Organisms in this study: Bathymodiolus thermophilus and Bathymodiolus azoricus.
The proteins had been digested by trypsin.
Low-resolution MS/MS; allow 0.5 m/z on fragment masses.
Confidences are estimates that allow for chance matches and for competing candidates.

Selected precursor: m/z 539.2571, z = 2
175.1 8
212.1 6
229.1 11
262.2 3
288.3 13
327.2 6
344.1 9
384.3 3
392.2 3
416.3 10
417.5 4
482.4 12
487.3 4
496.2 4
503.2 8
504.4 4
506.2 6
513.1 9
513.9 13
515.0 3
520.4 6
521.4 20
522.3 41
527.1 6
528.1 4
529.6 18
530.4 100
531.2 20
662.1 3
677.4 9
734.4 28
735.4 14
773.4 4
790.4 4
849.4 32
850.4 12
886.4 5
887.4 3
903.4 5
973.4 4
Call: NNDGFNQIR 0.99
Chemical formula: C44H68N16O16 | Error: -0.3 ppm | Bond coverage: 7 of 8 | Observed mass: 1076.500 Da
Annotation: y1 175.1, b2-NH3 212.1, b2 229.1, y2 288.3, b3-NH3 327.2, b3 344.1, y3 416.3, y3 M+1 417.5, y8 2+ 482.4, b5-NH3 531.2, y5 677.4, y6 734.4, y6 M+1 735.4, b7-NH3 773.4, b7 790.4, y7 849.4, y7 M+1 850.4, b8-NH3 886.4, b8-NH3 M+1 887.4, b8 903.4